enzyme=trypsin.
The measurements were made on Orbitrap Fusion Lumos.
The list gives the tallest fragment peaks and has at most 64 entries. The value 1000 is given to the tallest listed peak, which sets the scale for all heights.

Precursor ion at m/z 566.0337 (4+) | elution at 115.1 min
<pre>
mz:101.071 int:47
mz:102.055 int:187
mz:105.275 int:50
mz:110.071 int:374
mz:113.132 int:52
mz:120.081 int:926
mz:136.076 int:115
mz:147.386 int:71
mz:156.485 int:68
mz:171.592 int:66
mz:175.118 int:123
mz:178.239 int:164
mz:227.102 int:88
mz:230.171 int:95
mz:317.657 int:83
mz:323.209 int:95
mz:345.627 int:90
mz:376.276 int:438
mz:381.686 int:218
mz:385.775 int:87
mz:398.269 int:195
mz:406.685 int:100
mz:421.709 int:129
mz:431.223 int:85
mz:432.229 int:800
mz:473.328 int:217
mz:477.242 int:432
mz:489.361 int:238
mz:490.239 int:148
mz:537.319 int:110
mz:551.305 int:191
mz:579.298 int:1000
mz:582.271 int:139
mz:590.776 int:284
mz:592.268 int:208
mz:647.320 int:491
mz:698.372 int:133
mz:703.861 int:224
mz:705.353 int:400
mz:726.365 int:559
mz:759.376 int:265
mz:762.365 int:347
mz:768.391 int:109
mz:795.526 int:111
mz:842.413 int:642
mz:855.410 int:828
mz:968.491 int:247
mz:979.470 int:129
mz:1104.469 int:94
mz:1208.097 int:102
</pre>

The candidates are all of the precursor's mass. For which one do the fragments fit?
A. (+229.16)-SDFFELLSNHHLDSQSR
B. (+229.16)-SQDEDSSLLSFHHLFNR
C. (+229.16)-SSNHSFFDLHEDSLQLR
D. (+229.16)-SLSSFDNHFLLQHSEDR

The peptide is (+229.16)-SDFFELLSNHHLDSQSR (A). Matched b and y ions per candidate: 16 for A, 1 for B, 1 for C and 2 for D.

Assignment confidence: 99%
Explained peaks: 101.07 = Q immonium | 102.06 = E immonium | 110.07 = H immonium | 120.08 = F immonium | 175.12 = y1 | 230.17 = tag ion | 421.71 = y7²⁺ | 432.23 = b2 | 477.24 = y4 | 490.24 = y8²⁺ | 551.31 = a3 | 579.30 = b3 | 590.78 = y10²⁺ | 592.27 = y5 | 647.32 = y11²⁺ | 698.37 = a4 | 703.86 = y12²⁺ | 705.35 = y6 | 726.37 = b4 | 759.38 = y13-H2O²⁺ | 842.41 = y7 | 855.41 = b5 | 968.49 = b6 | 979.47 = y8